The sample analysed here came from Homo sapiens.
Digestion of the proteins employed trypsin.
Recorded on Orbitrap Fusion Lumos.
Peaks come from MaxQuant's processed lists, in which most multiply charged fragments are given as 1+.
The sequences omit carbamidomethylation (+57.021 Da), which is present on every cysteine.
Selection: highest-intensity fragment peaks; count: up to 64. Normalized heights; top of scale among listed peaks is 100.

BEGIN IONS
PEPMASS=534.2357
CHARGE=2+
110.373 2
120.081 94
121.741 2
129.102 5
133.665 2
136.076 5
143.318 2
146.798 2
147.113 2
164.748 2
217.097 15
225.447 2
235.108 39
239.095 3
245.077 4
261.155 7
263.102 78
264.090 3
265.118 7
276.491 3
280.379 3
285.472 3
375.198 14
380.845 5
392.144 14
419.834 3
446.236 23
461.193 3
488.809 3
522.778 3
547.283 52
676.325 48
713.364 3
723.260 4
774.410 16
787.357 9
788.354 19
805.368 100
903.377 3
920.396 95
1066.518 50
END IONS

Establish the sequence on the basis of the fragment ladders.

The precursor appears at m/z 534.2357 with charge 2+; its neutral mass is 1066.457 Da.

y ladder, starting at 19.018 for water plus a proton, read from the C-terminus:
y1 147.113: +128.095 = K
y2 261.155: +114.042 = N
y3 375.198: +114.043 = N
y4 446.236: +71.038 = A
y5 547.283: +101.047 = T
y6 676.325: +129.042 = E
y7 805.368: +129.043 = E
y8 920.396: +115.028 = D
Mass difference, last y ion to MH+: 147.07 = F

b ions in order from the N-terminus, measured from a proton (1.007):
b2 263.102: +262.095 = a gap that fits D + F, or M + M (order open)
b3 392.144: +129.042 = E

So the match is FDEETANNK, and its mass works out to 1066.457 Da.

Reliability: very strong
Interpreted peaks:
y1 147.113
y2 261.155
y3 375.198
y4 446.236
y5 547.283
y6 676.325
y7 805.368
y8 920.396
b2 263.102
b3 392.144
y1-H2O 129.102
y7-H2O 787.357
a2 235.108
int DE 245.077
F immonium 120.081